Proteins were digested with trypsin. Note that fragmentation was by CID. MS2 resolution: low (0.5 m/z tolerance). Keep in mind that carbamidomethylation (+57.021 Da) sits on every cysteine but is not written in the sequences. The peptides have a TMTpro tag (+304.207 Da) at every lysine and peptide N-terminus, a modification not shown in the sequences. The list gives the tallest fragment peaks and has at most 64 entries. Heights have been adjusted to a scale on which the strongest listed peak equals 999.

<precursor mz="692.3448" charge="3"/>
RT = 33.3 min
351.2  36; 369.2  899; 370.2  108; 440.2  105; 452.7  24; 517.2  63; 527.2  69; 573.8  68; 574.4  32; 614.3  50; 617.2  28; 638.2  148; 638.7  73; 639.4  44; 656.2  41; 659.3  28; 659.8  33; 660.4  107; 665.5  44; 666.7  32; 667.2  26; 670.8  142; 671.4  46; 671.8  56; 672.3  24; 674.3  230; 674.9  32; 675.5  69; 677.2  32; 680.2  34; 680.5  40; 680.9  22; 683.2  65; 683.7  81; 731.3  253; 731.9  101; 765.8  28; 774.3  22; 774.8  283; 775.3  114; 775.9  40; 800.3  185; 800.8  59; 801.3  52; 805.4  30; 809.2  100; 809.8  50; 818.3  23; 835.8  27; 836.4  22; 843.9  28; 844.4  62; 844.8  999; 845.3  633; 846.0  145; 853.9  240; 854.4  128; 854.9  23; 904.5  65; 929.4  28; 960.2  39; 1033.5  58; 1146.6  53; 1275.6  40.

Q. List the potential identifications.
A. DQEQVELEGESSAPPR
Match confidence: secure, 99%

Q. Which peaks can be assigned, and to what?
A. 844.8 = b13-H2O(2+) | 369.2 = y3 | 774.8 = b11(2+) | 731.3 = b10(2+) | 853.9 = b13(2+) | 800.3 = y8 | 638.2 = b8(2+) | 370.2 = y3+i | 440.2 = y4 | 527.2 = y5 | 904.5 = b5 | 1033.5 = b6 | 1146.6 = b7 | 614.3 = y6 | 1275.6 = b8 | 351.2 = y3-H2O | 677.2 = b3 | 805.4 = b4 | 929.4 = y9 | 659.3 = b3-H2O

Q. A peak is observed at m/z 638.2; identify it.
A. The ion observed at m/z 638.2 is b8(2+). It represents the first 8 residues (DQEQVELE), charge 2+.

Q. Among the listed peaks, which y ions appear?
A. y3, y4, y5, y6, y8 and y9.